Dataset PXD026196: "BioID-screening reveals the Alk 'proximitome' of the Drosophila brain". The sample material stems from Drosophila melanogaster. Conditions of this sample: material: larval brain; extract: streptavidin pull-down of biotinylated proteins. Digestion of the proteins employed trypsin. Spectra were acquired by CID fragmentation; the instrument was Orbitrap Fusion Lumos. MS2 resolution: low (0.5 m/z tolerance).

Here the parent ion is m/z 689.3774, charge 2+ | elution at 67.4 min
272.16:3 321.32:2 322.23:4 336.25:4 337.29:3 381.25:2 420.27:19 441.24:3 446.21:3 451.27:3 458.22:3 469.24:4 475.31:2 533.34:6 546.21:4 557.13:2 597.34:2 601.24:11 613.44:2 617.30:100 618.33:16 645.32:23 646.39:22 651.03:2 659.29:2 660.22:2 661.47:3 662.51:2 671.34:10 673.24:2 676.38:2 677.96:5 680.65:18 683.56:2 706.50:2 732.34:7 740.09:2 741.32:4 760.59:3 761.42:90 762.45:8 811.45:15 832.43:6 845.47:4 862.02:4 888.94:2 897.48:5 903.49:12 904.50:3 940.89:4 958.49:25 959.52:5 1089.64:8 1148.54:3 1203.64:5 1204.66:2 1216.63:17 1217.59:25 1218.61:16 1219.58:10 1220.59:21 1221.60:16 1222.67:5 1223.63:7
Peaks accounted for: 475.31 (y3 +WNR); 546.21 (y4 +A); 617.30 (y5 +A); 732.34 (y6 +D); 845.47 (y7 +I); 958.49 (y8 +L); 420.27 (b1 +[+304.2071]-D); 533.34 (b2 +L); 646.39 (b3 +I); 761.42 (b4 +D); 832.43 (b5 +A); 903.49 (b6 +A); 1089.64 (b7 +W); 1203.64 (b8 +N); 272.16 (y2-17); 458.22 (y3-17); 680.65 (parent-18^2+); 762.45 (b4 13C); 904.50 (b6 13C); 959.52 (y8 13C); 1204.66 (b8 13C)
Peptide candidates:
#1 [+304.2071]-DLIDAAWNR (very strong, 99%)
Modifications: a TMTpro tag on the N-terminus; Theoretical neutral mass: 1376.7373 Da; Error: +2.1 ppm; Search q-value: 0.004; Protein's organism: Drosophila melanogaster; Order not fixed by the main ion series: none